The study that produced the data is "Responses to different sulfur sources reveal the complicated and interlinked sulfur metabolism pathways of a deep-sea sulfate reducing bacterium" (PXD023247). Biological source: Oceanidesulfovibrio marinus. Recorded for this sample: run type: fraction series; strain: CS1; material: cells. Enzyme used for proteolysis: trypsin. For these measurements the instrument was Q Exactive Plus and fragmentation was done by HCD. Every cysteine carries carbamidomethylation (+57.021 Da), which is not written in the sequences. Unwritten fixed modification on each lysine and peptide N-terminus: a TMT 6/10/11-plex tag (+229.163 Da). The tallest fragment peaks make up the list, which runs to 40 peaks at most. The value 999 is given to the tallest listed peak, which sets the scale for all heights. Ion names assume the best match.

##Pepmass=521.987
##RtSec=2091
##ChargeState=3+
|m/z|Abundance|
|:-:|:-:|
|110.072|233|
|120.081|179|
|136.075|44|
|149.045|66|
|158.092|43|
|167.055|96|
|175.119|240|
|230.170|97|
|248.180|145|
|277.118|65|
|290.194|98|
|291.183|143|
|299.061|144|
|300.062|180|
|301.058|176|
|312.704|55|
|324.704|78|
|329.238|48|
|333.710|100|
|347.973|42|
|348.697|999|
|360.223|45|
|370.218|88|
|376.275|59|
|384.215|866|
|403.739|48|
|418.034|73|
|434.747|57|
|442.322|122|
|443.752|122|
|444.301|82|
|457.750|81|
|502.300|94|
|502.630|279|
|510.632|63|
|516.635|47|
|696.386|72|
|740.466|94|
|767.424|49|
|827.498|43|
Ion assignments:
- y1 +R, 175.119
- y6, 740.466
- y7 +S, 827.498
- b1 +V, 329.238
- b2 +L, 442.322
- b3 2+ +H, 290.194
- b4 2+ +S, 333.710
- y1-NH3, 158.092
- b4-H2O 2+, 324.704
- b5-H2O 2+, 360.223
- b6-H2O 2+, 403.739
- imm(H), 110.072
- intact tag, 230.170
Putative IDs:
#1 VLHSASPEILIR 0.99
Modifications: only the fixed ones | Chemical formula: C68[13C]4H123N18[15N]O19 | Share of listed intensity explained: 23% | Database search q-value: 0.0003 | From protein: Alkylhydroperoxidase family enzyme, contains CxxC motif (DQK91_15660, A0A6P1ZDI2) | Location: 33-44 | Cleavage: one end was not made by the enzyme